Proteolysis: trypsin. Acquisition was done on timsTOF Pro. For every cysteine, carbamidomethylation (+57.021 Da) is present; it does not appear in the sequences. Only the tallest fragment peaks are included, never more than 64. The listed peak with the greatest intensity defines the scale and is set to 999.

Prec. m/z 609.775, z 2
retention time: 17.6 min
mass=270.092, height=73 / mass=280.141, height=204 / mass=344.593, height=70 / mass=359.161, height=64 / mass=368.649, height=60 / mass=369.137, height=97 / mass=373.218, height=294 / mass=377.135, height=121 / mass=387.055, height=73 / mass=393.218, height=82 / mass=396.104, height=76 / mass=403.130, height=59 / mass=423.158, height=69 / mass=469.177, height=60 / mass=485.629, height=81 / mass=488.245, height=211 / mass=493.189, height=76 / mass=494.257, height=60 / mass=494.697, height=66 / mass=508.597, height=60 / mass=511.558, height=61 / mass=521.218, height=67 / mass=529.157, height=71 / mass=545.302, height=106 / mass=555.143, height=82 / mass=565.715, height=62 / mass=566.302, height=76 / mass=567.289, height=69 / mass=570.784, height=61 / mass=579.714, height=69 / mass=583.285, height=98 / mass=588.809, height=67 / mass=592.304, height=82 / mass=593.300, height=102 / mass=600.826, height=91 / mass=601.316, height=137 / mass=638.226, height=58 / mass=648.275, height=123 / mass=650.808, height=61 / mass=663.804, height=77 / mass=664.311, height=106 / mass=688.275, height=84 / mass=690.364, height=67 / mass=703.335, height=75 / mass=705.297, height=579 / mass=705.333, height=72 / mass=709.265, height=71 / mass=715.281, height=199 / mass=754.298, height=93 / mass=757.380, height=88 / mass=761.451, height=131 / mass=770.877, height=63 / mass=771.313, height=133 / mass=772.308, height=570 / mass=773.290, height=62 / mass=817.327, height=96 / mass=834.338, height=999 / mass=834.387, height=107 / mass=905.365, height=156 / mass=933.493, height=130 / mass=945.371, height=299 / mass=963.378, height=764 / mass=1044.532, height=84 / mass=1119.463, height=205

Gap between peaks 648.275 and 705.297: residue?
The spacing comes out at 57.022. That corresponds to glycine (G), residue mass 57.021.

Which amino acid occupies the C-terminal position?
Arginine, i.e. R.

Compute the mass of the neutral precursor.
Applying (m/z − 1.00728) × 2 yields 1217.535 Da.

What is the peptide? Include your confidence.
VGVEEGCDPTR, 99%

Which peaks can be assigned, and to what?
  373.218 y3
  488.245 y4
  648.275 y5
  688.275 y6-17
  705.297 y6
  834.338 y7
  945.371 y8-18
  963.378 y8
  1119.463 y10
Likely also present: ERGDSVISTVR (2+, m/z 609.83): b7 757.380, y7 761.451, y9 933.493, b10 1044.532